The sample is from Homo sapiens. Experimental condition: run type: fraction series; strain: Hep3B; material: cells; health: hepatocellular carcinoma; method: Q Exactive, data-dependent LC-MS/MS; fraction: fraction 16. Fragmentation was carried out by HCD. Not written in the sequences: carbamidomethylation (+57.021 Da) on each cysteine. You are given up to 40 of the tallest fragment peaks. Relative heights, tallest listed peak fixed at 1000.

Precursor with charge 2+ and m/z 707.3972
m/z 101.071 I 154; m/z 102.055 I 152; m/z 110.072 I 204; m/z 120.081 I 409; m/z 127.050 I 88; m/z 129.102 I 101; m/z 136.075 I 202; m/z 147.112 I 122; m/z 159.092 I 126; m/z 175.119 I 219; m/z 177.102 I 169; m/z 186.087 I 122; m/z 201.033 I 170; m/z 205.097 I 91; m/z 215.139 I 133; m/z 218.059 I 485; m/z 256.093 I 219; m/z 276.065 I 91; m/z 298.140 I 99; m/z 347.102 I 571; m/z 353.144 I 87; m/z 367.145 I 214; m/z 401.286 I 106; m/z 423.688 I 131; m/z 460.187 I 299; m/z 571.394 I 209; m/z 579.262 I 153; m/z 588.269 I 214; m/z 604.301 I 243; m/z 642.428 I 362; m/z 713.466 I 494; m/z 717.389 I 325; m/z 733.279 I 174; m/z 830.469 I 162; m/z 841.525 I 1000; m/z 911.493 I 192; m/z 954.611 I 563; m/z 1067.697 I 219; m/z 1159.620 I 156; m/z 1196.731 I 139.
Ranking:
1) GCELIQAAGILLR 0.99
Molecular formula: C61H108N18O18S; Error: -0.8 ppm; Explained intensity: 53%; Bond coverage: 9 of 12; Precursor neutral mass: 1412.780 Da; Residues the ladder does not order: G1-C2, G9-I10
Assigned peaks:
imm. Q	101.071
imm. E	102.055
y1	175.119
b2	218.059
b3	347.102
y3	401.286
b4	460.187
y5	571.394
y6	642.428
y7	713.466
y8	841.525
y9	954.611
y10	1067.697
y11	1196.731